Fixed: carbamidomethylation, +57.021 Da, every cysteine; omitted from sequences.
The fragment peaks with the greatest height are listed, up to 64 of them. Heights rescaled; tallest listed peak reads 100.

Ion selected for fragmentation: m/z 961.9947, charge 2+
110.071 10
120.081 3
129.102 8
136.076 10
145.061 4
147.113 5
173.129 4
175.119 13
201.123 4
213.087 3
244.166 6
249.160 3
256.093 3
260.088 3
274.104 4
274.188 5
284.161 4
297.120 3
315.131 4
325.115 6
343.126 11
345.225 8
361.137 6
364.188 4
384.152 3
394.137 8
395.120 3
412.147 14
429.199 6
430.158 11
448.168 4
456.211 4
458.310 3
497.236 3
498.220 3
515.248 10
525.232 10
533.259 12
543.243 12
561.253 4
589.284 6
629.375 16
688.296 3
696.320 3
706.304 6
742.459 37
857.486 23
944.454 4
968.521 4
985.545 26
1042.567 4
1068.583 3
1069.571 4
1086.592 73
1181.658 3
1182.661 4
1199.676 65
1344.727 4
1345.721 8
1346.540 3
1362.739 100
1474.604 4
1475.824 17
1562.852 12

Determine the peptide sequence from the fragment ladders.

In neutral form, the 2+ precursor at m/z 961.9947 has a mass of 1921.975 Da.

y-ion ladder, read starting at the C-terminus, from H2O plus a proton (19.018):
y1 175.119: +156.101 = R
y2 274.188: +99.069 = V
y3 345.225: +71.037 = A
y4 458.310: +113.085 = L/I
y6 629.375: +171.065 = possibly G + N (order not shown)
y7 742.459: +113.084 = L/I
y8 857.486: +115.027 = D
y9 985.545: +128.059 = Q
y10 1086.592: +101.047 = T
y11 1199.676: +113.084 = L/I
y12 1362.739: +163.063 = Y
y13 1475.824: +113.085 = L/I
y14 1562.852: +87.028 = S
From the final y ion to the full peptide (MH+): 360.13 = a gap that this step does not resolve

b series from the N-terminal end, starting value H+ (1.007):
b? 260.088: +259.081 = possibly C(+57.02) + V, or M + Q (order not shown)
b? 361.137: +101.049 = T
b? 448.168: +87.031 = S
b? 561.253: +113.085 = L/I

These steps get as far as <259.081>TSLYLTQDL<171.065>LAVR, leaving the gaps open. L is written for L/I.

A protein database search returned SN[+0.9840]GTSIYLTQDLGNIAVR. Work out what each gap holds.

SN[+0.9840]G accounts for the 259.081 gap (calc. 259.080).
GN accounts for the 171.065 gap (calc. 171.064).
The peptide's calculated mass is 1921.975 Da.

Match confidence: 99%
Fragment assignments: y12 1362.739 | y10 1086.592 | y11 1199.676 | y7 742.459 | y9 985.545 | y8 857.486 | y13 1475.824 | y6 629.375 | y1 175.119 | y14 1562.852 | a6 533.259 | b6-H2O 543.243 | b5-H2O 430.158 | b4-H2O 343.126 | imm(Y) 136.076 | y12-NH3 1345.721 | y3 345.225 | b4 361.137 | b7-H2O 706.304 | y2 274.188 | int SI 201.123 | int SI-CO 173.129 | y9-NH3 968.521 | int SIY 364.188 | y12-H2O 1344.727 | y11-H2O M+1 1182.661 | y10-NH3 1069.571 | int N[+0.9840]GT 274.104 | b5 448.168 | b6 561.253 | int N[+0.9840]GT-H2O 256.093 | y4 458.310 | y10-H2O 1068.583 | y11-H2O 1181.658 | b3 260.088